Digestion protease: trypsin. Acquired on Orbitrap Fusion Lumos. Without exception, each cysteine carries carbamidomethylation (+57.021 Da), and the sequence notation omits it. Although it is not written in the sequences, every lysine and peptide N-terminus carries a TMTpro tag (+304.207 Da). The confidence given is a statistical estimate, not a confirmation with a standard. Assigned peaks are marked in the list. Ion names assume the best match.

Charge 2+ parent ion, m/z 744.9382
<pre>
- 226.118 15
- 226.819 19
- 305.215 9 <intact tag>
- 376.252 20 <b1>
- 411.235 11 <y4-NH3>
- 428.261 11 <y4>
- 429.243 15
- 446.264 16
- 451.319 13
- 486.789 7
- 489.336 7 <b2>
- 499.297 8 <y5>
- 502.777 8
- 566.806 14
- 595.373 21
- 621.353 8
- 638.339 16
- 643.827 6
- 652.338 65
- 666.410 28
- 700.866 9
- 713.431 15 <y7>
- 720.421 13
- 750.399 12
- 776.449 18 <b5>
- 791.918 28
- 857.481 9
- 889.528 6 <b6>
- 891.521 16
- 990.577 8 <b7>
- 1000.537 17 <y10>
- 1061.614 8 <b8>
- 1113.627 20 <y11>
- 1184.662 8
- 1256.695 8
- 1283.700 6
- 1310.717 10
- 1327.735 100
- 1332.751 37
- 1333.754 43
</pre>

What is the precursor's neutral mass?
1487.862 Da, the result of (m/z minus 1.00728) times 2.

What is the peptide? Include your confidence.
ALGTQ(deam)ITAPVGR (confidence 98%)

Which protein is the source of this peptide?
ATP synthase subunit beta (atpD, Q6MGM7), residues 76 to 87.

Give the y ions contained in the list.
y4, y5, y7, y10 and y11.